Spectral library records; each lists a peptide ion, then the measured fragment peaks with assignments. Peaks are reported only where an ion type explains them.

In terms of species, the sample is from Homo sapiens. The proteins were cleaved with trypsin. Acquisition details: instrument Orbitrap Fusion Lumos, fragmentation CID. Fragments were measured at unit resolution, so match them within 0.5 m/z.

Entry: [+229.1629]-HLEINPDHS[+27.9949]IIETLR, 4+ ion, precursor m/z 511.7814
418.97 / 100 b5++
604.88 / 74 y10++
718.54 / 67 y12++
662.00 / 66 y11++
631.43 / 60 y5+
434.35 / 58 b9+++
367.30 / 56 b1+
305.27 / 54 b3++
396.03 / 53 b8+++
609.41 / 46 b3+
498.94 / 44 y8++
518.33 / 29 y4+
500.34 / 28 y4-H2O+
859.50 / 25 y7+
361.84 / 25 b4++
389.41 / 24 y3+
524.95 / 22 b7++
744.49 / 20 y6+
479.65 / 17 y12+++
707.58 / 17 b10++
480.39 / 16 b2+
774.13 / 12 y13-H2O++
782.82 / 12 y13++
Certainty: 90%

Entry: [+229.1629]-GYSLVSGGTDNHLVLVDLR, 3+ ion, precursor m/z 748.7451
979.09 / 100 b17++
288.22 / 30 y2+
815.53 / 22 b14++
709.40 / 19 b12++
872.04 / 16 b15++
765.96 / 14 b13++
714.49 / 12 y6+
827.57 / 10 y7+
615.39 / 8 y5+
921.56 / 8 b16++
650.39 / 7 b4+
1166.59 / 6 b10+
1280.68 / 4 b11+
700.55 / 4 b12-H2O++
836.52 / 4 b6+
862.95 / 3 b15-H2O++
540.01 / 3 y9++
705.07 / 3 y13++
403.30 / 3 y3+
502.27 / 2 y4+
Certainty: 98%

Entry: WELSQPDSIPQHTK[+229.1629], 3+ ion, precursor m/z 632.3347
790.45 / 100 y12++
733.87 / 60 y11++
376.31 / 42 y1+
520.37 / 37 y7++
316.12 / 29 b2+
617.38 / 26 y9-H2O++
839.49 / 25 y5+
690.48 / 18 y10++
614.46 / 14 y3+
644.29 / 13 b5+
429.26 / 12 b3+
477.06 / 12 y6++ or y2+
Certainty: 99%